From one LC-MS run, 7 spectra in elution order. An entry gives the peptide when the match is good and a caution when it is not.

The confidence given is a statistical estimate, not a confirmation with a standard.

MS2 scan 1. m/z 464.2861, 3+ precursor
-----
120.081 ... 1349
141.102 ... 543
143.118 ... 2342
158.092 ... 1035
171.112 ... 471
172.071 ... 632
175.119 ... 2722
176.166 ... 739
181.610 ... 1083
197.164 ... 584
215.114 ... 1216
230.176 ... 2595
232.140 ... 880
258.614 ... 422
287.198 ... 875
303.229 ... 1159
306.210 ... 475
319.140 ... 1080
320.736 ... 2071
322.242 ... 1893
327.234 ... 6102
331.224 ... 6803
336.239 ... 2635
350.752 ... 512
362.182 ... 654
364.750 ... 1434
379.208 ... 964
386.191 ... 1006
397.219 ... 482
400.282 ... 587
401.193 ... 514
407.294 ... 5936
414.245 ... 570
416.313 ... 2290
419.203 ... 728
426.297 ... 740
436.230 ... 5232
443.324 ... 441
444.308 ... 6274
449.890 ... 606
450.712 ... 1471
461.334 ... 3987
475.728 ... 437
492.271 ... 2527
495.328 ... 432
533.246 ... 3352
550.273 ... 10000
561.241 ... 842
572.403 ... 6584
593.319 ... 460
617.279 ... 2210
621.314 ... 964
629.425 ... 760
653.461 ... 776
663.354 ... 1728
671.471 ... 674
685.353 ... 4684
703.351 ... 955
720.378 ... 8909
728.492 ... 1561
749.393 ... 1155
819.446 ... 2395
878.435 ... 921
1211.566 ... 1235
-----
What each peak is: -
Ranked matches: not identified

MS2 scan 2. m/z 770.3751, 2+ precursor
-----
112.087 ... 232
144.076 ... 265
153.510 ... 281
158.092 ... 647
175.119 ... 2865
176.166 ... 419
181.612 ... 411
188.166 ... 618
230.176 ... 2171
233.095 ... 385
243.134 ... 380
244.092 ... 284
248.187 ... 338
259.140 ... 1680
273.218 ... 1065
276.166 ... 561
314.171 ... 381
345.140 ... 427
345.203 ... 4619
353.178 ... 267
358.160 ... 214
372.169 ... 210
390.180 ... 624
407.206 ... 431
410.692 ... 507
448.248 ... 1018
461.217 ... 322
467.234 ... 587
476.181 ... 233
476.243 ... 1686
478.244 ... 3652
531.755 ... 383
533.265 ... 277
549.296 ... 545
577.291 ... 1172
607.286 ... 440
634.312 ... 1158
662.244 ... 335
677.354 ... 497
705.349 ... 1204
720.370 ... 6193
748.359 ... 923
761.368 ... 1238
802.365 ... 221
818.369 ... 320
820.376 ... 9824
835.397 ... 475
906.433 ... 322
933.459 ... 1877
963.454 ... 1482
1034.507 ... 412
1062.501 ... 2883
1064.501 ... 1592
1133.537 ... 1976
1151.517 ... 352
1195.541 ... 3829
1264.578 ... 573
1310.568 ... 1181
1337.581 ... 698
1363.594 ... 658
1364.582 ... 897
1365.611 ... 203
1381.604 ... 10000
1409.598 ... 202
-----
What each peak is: -
Ranked matches: unassigned

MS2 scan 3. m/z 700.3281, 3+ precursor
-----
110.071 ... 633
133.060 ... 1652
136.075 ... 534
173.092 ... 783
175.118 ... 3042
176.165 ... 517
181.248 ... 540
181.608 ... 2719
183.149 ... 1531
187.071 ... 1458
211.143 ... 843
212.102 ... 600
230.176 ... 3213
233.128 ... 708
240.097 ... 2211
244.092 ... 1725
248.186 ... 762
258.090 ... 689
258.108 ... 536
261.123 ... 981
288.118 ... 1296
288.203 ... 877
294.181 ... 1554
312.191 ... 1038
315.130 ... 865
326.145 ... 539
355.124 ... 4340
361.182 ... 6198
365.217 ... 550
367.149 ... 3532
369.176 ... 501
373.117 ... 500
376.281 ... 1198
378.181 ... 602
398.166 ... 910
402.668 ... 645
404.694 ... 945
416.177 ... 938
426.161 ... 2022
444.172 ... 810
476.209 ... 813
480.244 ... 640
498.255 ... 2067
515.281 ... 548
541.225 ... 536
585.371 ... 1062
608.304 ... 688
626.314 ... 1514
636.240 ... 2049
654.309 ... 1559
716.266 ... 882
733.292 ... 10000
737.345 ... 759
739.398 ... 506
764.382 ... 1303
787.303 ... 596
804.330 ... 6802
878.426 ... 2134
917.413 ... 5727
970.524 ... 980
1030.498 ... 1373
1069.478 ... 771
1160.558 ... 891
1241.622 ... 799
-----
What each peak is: -
Ranked matches: no reliable match

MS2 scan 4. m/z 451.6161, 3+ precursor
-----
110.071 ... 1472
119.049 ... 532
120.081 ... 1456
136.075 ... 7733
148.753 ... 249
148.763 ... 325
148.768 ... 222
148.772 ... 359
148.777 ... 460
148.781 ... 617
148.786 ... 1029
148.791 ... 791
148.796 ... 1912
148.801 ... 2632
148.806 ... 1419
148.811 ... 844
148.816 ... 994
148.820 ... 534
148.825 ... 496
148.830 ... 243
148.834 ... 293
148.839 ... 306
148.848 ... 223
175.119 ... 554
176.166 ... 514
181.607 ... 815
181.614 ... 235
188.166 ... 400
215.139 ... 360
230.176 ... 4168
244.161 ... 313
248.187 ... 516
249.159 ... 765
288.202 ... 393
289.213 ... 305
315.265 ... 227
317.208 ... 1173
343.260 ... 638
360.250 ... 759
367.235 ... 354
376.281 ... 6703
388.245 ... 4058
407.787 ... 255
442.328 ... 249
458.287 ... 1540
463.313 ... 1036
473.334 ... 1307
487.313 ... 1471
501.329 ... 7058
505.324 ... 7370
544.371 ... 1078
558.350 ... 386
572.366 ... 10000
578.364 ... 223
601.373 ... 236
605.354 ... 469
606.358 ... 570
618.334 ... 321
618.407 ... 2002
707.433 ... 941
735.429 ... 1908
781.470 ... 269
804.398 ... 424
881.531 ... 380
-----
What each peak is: 376.281 y1 +K(tmt); 505.324 y2 +E; 618.407 y3 +L; 781.470 y4 +Y; 317.208 b1 +(tmt)-S; 388.245 b2 +A; 501.329 b3 +L; 572.366 b4 +A; 735.429 b5 +Y; 487.313 y2-H2O; 244.161 y2-H2O^2; 601.373 y3-NH3; 289.213 a1; 360.250 a2; 473.334 a3; 544.371 a4; 707.433 a5; 136.075 Y immonium
Ranked matches:
#1 (tmt)-SALAYLEK(tmt) (highly likely, 95%)

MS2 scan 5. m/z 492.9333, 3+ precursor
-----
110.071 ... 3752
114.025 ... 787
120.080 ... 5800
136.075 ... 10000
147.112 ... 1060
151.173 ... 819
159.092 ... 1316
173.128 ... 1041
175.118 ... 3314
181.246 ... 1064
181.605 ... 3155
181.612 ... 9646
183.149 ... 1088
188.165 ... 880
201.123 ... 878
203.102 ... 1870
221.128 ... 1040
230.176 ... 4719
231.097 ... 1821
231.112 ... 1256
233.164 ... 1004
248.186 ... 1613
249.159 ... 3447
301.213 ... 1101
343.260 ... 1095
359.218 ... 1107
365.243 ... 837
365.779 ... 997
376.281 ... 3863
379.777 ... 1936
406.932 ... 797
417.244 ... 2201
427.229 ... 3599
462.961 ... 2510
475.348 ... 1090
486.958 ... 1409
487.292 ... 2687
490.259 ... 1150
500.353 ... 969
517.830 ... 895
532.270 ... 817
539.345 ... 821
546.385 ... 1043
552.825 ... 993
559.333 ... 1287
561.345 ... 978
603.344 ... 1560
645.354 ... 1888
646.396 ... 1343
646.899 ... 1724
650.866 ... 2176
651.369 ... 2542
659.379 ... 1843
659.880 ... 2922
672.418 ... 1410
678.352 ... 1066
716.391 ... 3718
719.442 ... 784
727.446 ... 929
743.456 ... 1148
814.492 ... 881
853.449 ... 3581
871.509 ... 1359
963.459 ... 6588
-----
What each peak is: -
Ranked matches: unknown

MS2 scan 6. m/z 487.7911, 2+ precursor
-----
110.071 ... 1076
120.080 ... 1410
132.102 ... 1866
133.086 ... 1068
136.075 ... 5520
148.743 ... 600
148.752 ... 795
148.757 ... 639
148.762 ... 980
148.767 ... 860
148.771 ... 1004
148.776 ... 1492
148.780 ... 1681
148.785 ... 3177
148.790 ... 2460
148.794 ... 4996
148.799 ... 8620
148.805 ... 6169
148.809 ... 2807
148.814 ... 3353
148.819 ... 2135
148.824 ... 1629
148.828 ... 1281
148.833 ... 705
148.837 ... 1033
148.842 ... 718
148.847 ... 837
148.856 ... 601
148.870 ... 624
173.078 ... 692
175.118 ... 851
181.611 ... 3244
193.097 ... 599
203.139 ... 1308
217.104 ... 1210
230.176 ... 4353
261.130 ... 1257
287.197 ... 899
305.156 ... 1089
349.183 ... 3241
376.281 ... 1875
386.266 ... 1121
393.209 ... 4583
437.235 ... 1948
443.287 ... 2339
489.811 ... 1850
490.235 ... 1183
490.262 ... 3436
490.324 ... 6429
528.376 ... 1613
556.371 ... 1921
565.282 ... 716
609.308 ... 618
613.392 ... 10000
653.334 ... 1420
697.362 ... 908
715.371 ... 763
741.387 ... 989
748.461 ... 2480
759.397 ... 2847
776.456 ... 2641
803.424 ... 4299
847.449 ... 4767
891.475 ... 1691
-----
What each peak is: -
Ranked matches: unassigned

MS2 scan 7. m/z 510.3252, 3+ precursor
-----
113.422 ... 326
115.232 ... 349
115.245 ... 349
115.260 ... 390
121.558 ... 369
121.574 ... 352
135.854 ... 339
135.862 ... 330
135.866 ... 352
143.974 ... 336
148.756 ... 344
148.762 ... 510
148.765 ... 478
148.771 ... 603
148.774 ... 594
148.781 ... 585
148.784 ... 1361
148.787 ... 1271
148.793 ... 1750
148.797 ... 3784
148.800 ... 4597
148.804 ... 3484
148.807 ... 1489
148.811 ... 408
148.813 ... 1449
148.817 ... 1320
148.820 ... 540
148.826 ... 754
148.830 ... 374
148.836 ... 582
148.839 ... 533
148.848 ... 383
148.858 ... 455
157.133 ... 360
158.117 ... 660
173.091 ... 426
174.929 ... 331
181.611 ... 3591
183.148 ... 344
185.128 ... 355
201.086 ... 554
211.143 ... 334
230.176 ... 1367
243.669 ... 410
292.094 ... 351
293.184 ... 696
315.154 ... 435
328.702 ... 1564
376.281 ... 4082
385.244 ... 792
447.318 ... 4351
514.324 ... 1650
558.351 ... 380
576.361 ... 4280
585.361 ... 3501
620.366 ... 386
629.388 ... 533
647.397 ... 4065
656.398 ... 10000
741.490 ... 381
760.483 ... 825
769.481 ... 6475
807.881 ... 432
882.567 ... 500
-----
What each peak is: -
Ranked matches: none found

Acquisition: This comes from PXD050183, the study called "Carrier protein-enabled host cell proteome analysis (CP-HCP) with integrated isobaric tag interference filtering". The sample derives from Escherichia coli. Experimental condition: strain: DH5-alpha; material: cell lysate digest; medium: LB broth. The enzyme used for digestion was trypsin. Spectra were recorded on Orbitrap Fusion using HCD fragmentation.